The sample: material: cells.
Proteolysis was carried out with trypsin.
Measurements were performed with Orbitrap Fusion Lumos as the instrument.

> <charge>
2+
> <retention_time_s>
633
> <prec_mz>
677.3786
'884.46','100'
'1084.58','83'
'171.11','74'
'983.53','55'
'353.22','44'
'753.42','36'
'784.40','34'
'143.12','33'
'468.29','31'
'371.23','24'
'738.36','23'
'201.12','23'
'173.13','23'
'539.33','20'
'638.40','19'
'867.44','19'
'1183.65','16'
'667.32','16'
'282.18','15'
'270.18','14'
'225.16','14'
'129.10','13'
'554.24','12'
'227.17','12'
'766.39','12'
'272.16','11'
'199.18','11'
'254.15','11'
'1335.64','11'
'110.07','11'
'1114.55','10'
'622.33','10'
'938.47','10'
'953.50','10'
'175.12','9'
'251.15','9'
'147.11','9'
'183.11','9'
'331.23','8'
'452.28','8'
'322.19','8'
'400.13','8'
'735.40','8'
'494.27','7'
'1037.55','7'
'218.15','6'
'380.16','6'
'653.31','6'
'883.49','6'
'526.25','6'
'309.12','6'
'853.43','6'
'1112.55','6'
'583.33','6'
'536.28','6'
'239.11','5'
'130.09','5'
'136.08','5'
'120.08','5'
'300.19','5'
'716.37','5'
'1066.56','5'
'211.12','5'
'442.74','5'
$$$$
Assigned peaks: 110.07 immonium H, 129.10 y1-H2O, 130.09 y1-NH3, 143.12 a2, 147.11 y1, 171.11 b2, 201.12 y2-NH3, 218.15 y2, 251.15 internal HL, 254.15 internal AVT-H2O, 270.18 b3, 272.16 internal AVT, 282.18 internal VTV-H2O, 300.19 internal VTV, 322.19 internal AHL, 331.23 y3, 353.22 b4-H2O, 371.23 b4, 442.74 y8++, 452.28 b5-H2O, 468.29 y4, 539.33 y5, 583.33 b6-H2O, 638.40 y6, 716.37 b7, 753.42 y7, 867.44 y8-NH3, 884.46 y8, 983.53 y9, 1066.56 y10-H2O, 1084.58 y10, 1183.65 y11
Best candidate: VAVTVMDVAHLAK [99%]
Mods: none; Precursor mass error: -4.4 ppm; Share of listed intensity explained: 69%; Backbone bonds with an ion: 11 of 12; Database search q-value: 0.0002; Measured neutral mass: 1352.743 Da